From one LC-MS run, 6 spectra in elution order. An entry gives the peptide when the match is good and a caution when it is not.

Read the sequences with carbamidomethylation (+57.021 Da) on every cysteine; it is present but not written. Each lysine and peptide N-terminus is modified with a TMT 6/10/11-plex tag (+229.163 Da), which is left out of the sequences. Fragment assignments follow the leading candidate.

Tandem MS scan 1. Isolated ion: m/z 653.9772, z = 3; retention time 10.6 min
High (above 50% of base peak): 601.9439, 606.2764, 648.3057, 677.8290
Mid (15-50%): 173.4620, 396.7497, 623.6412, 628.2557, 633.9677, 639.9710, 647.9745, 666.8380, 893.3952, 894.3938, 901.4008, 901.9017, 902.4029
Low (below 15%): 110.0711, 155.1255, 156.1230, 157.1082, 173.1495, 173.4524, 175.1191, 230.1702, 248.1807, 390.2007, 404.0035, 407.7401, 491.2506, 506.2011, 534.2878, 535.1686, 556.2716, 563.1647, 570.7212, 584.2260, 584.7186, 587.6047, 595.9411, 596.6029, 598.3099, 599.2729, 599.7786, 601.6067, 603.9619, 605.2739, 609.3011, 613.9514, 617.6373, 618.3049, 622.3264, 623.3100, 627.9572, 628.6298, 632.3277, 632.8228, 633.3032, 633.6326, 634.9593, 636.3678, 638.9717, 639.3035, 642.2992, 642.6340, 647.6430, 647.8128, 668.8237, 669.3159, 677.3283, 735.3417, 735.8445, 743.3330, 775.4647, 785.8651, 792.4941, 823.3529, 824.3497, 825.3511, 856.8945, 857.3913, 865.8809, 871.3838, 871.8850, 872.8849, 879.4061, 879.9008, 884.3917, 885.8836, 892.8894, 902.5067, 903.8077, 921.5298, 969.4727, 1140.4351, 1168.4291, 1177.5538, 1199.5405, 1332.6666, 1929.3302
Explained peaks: prec-NH3 3+ 648.3057; y8 2+ 677.8290; b3 606.2764; prec-H2O 3+ 647.9745; y4 2+ 396.7497; y8-NH3 2+ 669.3159; y4 792.4941; b7 1168.4291; whole tag 230.1702; y1 175.1191; b7 2+ 584.7186; a7 1140.4351; y1-H2O 157.1082; b4 743.3330; y7 2+ 609.3011; Imm-H 110.0711; b2 491.2506; y10 2+ 785.8651; b10-H2O 2+ 884.3917; y8-H2O 2+ 668.8237; y9 2+ M+1 735.8445; internal HNCE(na) 563.1647; y9 2+ 735.3417; b1 390.2007; y4-NH3 775.4647
Leading candidate: CTDHNCEPYKR plus a sodium ion in place of a proton (+21.982 Da), site not determined (very likely, 90%)
Species: Homo sapiens

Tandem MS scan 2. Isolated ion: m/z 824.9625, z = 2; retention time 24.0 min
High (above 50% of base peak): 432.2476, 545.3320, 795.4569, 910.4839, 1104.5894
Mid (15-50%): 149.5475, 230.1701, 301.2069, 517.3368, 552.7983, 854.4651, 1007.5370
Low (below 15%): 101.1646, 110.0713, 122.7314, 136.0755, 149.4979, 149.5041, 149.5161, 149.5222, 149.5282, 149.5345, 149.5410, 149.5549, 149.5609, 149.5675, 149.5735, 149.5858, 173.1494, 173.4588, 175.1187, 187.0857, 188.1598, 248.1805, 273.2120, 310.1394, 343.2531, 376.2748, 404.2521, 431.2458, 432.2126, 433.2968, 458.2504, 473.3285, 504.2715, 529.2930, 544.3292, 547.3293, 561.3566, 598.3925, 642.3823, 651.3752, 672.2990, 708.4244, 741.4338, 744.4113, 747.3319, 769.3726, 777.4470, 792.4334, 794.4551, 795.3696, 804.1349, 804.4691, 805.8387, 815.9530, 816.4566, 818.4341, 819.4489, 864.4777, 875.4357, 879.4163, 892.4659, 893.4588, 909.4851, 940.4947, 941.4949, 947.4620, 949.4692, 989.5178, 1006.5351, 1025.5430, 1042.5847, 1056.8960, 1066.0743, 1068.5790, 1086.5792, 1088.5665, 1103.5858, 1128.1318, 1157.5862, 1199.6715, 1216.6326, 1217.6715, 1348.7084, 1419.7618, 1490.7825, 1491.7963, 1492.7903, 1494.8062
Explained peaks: b3 545.3320; b2 432.2476; y8 1104.5894; y6 910.4839; y5 795.4569; y8 2+ 552.7983; whole tag 230.1701; y7 1007.5370; b1 301.2069; a3 517.3368; b6 854.4651; y2 433.2968; y8-H2O 1086.5792; b4 642.3823; y7 2+ 504.2715; a2 404.2521; y1 376.2748; y9 1217.6715; a1 273.2120; y4 708.4244; y3 561.3566; internal PPN(deam) 310.1394; y6-NH3 893.4588; y10 1348.7084; y3-NH3 544.3292; y7-H2O 989.5178; internal PPN(deam)SFQ 672.2990; b9 1216.6326; prec-H2O 2+ 815.9530; b8 1088.5665; y6-H2O 892.4659; b7 941.4949; y9-H2O 1199.6715; y5-H2O 777.4470
Leading candidate: AMLPPN(deam)SFQGK (near certain, 99%)
Mods: deamidation on N6 | Molecular formula: C69[13C]8H123N15[15N]2O20S | Precursor mass error: +2.7 ppm | Share of listed intensity explained: 73% | Cleavages seen: 10 of 10 | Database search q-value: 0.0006 | Species: Homo sapiens

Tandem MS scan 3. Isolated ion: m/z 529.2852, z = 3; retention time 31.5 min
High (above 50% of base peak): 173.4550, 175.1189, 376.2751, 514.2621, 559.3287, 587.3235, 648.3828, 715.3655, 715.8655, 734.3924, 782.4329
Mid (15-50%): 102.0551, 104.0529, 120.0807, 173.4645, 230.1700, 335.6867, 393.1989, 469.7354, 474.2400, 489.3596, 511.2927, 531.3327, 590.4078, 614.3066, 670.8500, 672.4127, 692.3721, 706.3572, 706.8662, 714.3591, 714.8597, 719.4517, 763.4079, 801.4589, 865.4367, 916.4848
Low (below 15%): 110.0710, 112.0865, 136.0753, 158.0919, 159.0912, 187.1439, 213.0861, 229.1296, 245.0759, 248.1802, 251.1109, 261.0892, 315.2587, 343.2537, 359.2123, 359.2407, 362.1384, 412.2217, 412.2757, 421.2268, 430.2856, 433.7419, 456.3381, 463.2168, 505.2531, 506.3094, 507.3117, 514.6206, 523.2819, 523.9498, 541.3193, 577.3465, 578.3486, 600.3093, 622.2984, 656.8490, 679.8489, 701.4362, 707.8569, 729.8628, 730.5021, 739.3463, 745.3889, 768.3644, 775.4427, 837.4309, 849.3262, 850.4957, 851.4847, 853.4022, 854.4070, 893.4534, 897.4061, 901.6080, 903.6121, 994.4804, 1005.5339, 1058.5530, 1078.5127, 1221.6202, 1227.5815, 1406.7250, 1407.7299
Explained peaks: b3 559.3287; y9 2+ 514.2621; y1 175.1189; y6 648.3828; Imm-F 120.0807; whole tag 230.1700; y7 2+ 393.1989; b4 672.4127; b5 801.4589; Imm-E 102.0551; a3 531.3327; y11 2+ 622.2984; b1 343.2537; b2 430.2856; y5 577.3465; y7-NH3 768.3644; y3 359.2407; y4 506.3094; y2-NH3 229.1296; prec-H2O 3+ 523.2819; y8-NH3 897.4061; b3-H2O 541.3193; y9-H2O 2+ 505.2531; y1-NH3 158.0919; Imm-R-NH3 112.0865; a1 315.2587; b2-H2O 412.2757
Leading candidate: ISEIEDAAFLAR and a sodium ion in place of a proton (+21.982 Da), position not fixed by the fragments (very likely, 90%)

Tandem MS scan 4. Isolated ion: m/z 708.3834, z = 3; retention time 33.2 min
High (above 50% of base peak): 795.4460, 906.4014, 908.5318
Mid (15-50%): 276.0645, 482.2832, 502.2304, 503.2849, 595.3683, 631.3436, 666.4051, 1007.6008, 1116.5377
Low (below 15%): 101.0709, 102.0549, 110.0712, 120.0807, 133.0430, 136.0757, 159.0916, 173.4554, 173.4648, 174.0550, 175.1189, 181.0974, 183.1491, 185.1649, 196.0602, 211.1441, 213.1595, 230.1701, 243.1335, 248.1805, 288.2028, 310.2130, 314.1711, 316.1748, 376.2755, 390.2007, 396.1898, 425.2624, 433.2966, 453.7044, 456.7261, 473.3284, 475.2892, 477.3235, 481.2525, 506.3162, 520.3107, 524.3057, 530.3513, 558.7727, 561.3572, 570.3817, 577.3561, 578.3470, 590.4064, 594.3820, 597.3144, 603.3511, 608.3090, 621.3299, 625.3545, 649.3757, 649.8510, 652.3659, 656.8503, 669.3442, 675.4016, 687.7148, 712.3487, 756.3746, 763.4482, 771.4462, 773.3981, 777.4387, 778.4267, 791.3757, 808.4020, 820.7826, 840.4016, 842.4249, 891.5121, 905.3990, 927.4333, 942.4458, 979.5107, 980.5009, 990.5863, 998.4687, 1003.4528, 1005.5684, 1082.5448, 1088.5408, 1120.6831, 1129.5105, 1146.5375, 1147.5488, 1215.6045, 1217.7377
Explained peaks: b5 906.4014; y8 908.5318; y7 795.4460; y9 1007.6008; b3 631.3436; y6 666.4051; b7 1116.5377; y4 482.2832; b2 503.2849; y5 595.3683; internal CD 276.0645; internal PL-CO 183.1491; y11 1217.7377; whole tag 230.1701; internal PL 211.1441; y1 175.1189; b8 1215.6045; b1 390.2007; y10 1120.6831; b4 791.3757; a7 1088.5408; Imm-H 110.0712; y7-H2O 777.4387; internal LE 243.1335; y3 425.2624; b6 1003.4528; Imm-Q 101.0709; y2 288.2028; internal PLV 310.2130; internal LV-CO 185.1649; Imm-C(cam) 133.0430; y8-NH3 891.5121; y6-NH3 649.3757; Imm-E 102.0549; internal LV 213.1595; a3 603.3511; y7-NH3 778.4267; a2 475.2892; internal LEA 314.1711; y5-NH3 578.3470
Leading candidate: CLQCDPLVLEALGHLR (near certain, 99%)
Mods: only the fixed ones | Molecular formula: C89[13C]4H156N25[15N]O26S2 | Precursor mass error: +2.5 ppm | Share of listed intensity explained: 64% | Cleavages seen: 15 of 15 | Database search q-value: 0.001 | Species: Homo sapiens

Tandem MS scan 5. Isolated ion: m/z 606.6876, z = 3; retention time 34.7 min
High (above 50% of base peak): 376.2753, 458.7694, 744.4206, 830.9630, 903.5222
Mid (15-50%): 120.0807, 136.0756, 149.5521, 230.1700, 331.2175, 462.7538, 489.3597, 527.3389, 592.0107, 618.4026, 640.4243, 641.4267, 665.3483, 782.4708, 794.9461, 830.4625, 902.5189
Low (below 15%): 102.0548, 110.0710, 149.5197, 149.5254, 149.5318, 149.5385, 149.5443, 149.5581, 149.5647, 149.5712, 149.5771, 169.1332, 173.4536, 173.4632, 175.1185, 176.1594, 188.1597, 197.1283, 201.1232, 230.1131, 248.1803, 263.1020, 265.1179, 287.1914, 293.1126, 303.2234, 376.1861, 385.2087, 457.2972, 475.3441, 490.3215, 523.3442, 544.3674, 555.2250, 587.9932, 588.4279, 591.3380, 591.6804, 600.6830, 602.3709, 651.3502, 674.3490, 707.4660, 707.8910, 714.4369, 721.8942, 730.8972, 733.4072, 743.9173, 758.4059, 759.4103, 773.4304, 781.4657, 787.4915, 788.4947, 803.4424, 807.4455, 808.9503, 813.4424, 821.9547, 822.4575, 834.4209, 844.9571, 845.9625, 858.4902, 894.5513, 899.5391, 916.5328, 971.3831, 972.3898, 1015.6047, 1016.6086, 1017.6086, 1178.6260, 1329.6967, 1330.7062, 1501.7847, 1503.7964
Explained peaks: y5 2+ 458.7694; y10 2+ 744.4206; y1 376.2753; b6 M+1 903.5222; b6 902.5189; whole tag 230.1700; y2 489.3597; b1 331.2175; Imm-Y 136.0756; b4 640.4243; Imm-F 120.0807; b3 527.3389; prec-H2O 3+ 600.6830; a1 303.2234; b5 M+1 788.4947; b9 1329.6967; b5 787.4915; internal LFD 376.1861; y4 803.4424; y7 1178.6260; y5 916.5328; b7 1015.6047
Leading candidate: TPVLFDIYEIK plus a sodium ion in place of a proton (+21.982 Da), site not determined (very likely, 90%)
Species: Homo sapiens

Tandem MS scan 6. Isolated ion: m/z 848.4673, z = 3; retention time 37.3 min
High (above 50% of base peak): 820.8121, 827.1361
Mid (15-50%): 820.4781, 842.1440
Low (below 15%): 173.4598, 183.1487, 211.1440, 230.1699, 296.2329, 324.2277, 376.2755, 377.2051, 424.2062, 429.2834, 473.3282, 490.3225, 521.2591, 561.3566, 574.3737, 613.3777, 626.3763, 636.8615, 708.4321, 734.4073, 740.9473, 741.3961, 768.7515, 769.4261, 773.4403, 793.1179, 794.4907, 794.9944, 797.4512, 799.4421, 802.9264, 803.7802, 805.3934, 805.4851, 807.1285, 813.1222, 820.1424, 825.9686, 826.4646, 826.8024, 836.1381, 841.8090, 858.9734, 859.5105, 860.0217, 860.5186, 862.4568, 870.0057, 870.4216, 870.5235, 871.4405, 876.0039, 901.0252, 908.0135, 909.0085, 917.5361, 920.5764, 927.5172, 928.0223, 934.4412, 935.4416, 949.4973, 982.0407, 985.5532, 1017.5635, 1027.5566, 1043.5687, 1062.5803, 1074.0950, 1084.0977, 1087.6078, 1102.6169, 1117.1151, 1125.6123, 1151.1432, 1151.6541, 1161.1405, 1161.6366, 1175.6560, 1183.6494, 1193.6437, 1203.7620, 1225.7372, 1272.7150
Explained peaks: prec-CH4SO 3+ 827.1361; whole tag 230.1699; y12 2+ 805.4851; b5-CH4SO 741.3961; y1 376.2755; y13 2+ 870.0057; y4 708.4321; y3 561.3566; y2 490.3225; y14 2+ M+1 928.0223; y17 2+ 1084.0977; b5 805.3934; b16 2+ 1027.5566; y6 920.5764; y14 2+ 927.5172; b1 377.2051; y9 1203.7620; b6 934.4412
Leading candidate: M(ox)LAEDELRDAVLLVFANK, carrying a sodium ion in place of a proton (+21.982 Da) at an undetermined site (toss-up, 40%)

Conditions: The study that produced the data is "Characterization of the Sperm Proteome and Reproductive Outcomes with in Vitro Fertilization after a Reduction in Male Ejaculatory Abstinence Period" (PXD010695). The material is from Homo sapiens. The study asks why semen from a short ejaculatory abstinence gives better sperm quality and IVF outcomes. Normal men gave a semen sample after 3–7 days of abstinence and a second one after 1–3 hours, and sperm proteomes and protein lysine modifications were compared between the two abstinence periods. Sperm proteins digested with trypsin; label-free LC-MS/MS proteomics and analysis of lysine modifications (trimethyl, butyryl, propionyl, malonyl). Sample conditions: material: sperm from semen; clinical group: normal. The digest was prepared with trypsin. The spectra come from Orbitrap Fusion, and fragmentation was by HCD.